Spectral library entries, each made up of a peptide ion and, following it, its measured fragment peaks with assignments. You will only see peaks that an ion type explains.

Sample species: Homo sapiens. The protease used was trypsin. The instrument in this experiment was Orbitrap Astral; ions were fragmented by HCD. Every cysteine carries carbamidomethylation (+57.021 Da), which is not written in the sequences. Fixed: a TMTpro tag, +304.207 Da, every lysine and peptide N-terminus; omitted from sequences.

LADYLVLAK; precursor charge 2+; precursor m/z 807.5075
136.075 [185] imm Y
279.096 [83] int. DY
305.214 [290] tag ion
390.303 [287] a1
392.182 [78] int. DYL
418.299 [925] b1
451.320 [587] y1
463.216 [160] int. ADYL
489.334 [208] b2
522.354 [500] y2
604.363 [999] b3
635.441 [451] y3
734.513 [379] y4
739.427 [73] a4
767.424 [581] b4
852.516 [114] a5
880.510 [886] b5
951.584 [94] a6
979.579 [720] b6
1010.655 [140] y6
1092.662 [254] b7
1125.677 [74] y7
1163.700 [185] b8
1196.723 [152] y8
Confidence: 99%